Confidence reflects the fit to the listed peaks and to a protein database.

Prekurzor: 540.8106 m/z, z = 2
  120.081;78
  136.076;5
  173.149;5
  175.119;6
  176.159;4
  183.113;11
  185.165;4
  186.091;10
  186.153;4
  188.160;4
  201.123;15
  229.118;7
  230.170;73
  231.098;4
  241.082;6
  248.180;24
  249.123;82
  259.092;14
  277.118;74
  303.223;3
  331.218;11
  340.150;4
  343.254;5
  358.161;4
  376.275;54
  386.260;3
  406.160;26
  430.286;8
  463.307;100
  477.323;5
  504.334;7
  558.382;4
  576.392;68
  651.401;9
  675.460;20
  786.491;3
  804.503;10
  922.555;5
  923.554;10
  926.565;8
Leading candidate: FEEVLSK[TMT6plex]
Certainty: high
Competing matches: FEEVISK[TMT6plex] (very low)
The I/L forms fit the peaks equally well.
Modified residues: a TMT 6/10/11-plex tag on K7
Precursor error: +0.1 ppm
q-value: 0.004
Precursor neutral mass: 1079.607 Da
Assigned peaks, taking the likeliest candidate: 120.081 immonium F | 183.113 int(LS-H2O) | 201.123 int(LS) | 229.118 int(EV) | 230.170 whole tag | 231.098 int(EE-CO) | 241.082 int(EE-H2O) | 249.123 a2 | 259.092 int(EE) | 277.118 b2 | 340.150 int(EEV-H2O) | 358.161 int(EEV) | 376.275 y1 | 406.160 b3 | 463.307 y2 | 558.382 y3-H2O | 576.392 y3 | 675.460 y4 | 786.491 y5-H2O | 804.503 y5

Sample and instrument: Source species: Homo sapiens. Conditions of this sample: material: lung tissue; clinical group: never-smoker lung adenocarcinoma without EGFR or ALK alteration; extract: tryptic peptides, high-pH reversed-phase fraction, global proteome; fraction: 1. For digestion, trypsin was used. Mass spectrometer: Q Exactive. Fragmentation method: HCD.